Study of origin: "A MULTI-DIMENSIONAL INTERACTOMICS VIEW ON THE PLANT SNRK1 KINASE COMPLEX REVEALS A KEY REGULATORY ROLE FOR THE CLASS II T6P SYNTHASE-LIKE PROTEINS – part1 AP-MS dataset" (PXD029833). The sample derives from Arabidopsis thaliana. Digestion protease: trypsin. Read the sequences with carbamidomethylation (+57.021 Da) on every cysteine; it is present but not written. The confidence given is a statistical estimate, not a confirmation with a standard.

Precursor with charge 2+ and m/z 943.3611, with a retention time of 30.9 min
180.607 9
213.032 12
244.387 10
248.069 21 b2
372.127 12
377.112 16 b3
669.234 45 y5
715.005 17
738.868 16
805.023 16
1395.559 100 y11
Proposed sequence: SCENPNCIEISDCCK
Match confidence: very likely
Mods: only the fixed ones; Molecular formula: C71H116N22O30S4; Calculated monoisotopic mass: 1884.7111 Da; Backbone bonds with an ion: 4 of 14; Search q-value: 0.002; Species: Arabidopsis thaliana; Observed mass: 1884.708 Da; Stretches of unproven order: S1-C2, P5-I10, S11-K15